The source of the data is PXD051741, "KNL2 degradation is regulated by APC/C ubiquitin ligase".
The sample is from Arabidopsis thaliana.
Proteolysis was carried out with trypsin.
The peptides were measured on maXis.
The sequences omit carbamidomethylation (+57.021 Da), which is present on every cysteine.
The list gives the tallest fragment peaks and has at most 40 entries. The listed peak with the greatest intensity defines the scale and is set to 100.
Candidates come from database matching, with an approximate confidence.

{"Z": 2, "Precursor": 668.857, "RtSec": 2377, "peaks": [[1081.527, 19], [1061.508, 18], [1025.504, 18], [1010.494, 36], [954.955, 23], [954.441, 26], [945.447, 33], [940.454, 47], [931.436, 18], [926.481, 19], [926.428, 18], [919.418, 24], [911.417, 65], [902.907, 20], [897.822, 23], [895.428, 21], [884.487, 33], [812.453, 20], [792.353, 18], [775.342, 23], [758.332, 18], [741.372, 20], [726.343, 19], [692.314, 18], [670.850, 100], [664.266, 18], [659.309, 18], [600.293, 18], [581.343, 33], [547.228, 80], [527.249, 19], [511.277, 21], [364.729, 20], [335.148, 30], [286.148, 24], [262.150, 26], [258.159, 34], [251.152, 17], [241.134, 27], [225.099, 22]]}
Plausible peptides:
1. AIMHFLVNYTK - 90%
Modified residues: none | Formula: C63H97N15O15S | Monoisotopic mass: 1335.7009 Da | Bonds covered: 5 of 10 | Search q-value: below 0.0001
What each peak is: 511.277 y8^2+, 600.293 b5, 812.453 b7, 884.487 y7, 926.481 b8